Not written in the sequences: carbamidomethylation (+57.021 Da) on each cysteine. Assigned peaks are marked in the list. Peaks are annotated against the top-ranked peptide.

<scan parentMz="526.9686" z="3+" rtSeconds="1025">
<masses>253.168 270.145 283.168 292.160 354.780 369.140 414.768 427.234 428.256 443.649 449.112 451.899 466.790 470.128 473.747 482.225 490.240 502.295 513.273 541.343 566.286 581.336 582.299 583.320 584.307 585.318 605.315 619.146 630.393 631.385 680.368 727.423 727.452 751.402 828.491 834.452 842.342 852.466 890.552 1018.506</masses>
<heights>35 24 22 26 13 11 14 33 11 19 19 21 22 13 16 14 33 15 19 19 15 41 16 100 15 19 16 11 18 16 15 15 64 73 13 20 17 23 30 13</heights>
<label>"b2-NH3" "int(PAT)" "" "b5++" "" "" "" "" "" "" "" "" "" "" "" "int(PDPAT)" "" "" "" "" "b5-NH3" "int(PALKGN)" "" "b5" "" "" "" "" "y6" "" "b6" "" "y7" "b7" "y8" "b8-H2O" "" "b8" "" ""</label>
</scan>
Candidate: IRTPDPATPALKGNK
Chance of being right: 90%
Next best: n/a
Modified residues: none | Molecular formula: C69H119N21O21 | Mass error: -3.1 ppm | Intensity explained: 51% | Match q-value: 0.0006 | Organism: Caulobacter vibrioides | Precursor neutral mass: 1577.884 Da | Stretches of unproven order: I1-D5, A10-K15

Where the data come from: Organism(s): Caulobacter vibrioides NA1000. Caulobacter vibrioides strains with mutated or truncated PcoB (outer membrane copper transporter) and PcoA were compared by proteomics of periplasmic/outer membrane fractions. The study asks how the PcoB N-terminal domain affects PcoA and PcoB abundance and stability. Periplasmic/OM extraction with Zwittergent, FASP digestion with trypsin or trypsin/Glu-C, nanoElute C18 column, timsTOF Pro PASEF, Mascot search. Recorded for this sample: strain: NA1000; medium: PYE. Digestion protease: trypsin. Acquisition instrument: timsTOF Pro.